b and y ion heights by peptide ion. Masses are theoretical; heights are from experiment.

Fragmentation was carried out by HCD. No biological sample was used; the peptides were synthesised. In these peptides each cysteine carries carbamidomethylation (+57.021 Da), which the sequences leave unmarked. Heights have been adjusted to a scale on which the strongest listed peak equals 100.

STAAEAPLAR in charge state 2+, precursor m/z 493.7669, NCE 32
175.119	48	y1
189.087	27	b2
246.156	4	y2
260.124	17	b3
331.161	8	b4
359.240	2	y3
456.293	73	y4
460.204	3	b5
527.330	93	y5
656.373	96	y6
727.410	93	y7
798.447	100	y8

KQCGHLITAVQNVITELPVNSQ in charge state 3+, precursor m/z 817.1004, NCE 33
147.076	100	y1
234.108	41	y2
348.151	12	y3
362.682	5	b6++
419.224	4	b7++
505.266	14	b9++
544.273	36	y5
554.800	12	b10++
611.272	5	b5
618.830	19	b11++
657.357	6	y6
675.851	36	b12++
724.356	9	b6
725.385	42	b13++
781.927	13	b14++
832.451	6	b15++
837.440	11	b7
896.972	11	b16++
938.488	7	b8
953.514	6	b17++
1108.593	8	b10

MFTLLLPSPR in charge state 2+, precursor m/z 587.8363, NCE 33
175.119	2	y1
272.172	4	y2
279.116	26	b2
359.204	3	y3
380.164	25	b3
456.257	100	y4
493.248	5	b4
569.341	69	y5
606.332	3	b5
682.425	72	y6
795.509	33	y7
896.556	69	y8
1043.625	11	y9